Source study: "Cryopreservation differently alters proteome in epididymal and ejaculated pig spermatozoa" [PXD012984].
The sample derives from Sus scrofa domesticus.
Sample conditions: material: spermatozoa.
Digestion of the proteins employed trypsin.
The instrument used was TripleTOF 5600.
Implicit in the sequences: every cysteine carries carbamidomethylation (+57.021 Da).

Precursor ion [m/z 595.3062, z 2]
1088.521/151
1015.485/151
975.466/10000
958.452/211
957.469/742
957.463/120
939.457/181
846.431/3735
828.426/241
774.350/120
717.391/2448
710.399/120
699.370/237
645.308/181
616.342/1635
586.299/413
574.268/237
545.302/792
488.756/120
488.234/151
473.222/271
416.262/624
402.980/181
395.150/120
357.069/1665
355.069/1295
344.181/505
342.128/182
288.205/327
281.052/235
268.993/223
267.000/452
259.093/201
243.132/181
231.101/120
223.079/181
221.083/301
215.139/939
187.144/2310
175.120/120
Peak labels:
175.120  y1
187.144  a2
215.139  b2
243.132  LE internal
259.093  EE internal
288.205  y2
344.181  b3
416.262  y3
473.222  b4
488.234  y8++
545.302  y4
574.268  b5
586.299  p-H2O++
616.342  y5
645.308  b6
699.370  y6-H2O
717.391  y6
774.350  b7
828.426  y7-H2O
846.431  y7
957.463  y8-H2O
958.452  y8-NH3
975.466  y8
1015.485  b9
Leading candidate: TLEETAEQIR (confidence 99%)
Mods: none; Calculated mass: 1188.5986 Da; Explained intensity: 81%; Backbone bonds with an ion: 8 of 9; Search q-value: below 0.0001; Organism: Sus scrofa